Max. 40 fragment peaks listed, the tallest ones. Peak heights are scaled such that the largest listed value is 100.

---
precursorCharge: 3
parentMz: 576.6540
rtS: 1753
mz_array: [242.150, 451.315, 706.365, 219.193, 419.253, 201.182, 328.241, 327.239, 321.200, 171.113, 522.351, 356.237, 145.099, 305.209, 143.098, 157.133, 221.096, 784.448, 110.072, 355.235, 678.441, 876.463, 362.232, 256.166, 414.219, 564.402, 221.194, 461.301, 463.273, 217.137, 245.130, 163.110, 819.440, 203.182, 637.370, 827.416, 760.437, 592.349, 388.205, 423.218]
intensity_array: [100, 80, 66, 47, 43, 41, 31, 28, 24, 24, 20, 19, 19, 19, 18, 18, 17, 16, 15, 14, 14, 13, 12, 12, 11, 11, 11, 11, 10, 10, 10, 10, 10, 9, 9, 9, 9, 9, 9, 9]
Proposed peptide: (+304.21)-NPNNTVFDAK(+304.21) [very strong, 99%]
Modified residues: an iTRAQ 8-plex tag on the N-terminus and an iTRAQ 8-plex tag on K10; Theoretical neutral mass: 1726.9464 Da; Precursor error: -3.6 ppm; Share of listed intensity explained: 23%; Bonds covered: 5 of 9; Measured neutral mass: 1726.940 Da; Termini: one end was not made by the enzyme; Order taken from the database: P2-V6
Marked peaks: intact tag = 305.209, b1 = 419.253, y1 = 451.315, y2 = 522.351, y3 = 637.370, y4 = 784.448, b5-H2O = 827.416

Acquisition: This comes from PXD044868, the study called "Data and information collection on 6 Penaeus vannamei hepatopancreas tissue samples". Derived from Penaeus vannamei. Proteolysis: trypsin. The measurements were made on Q Exactive HF.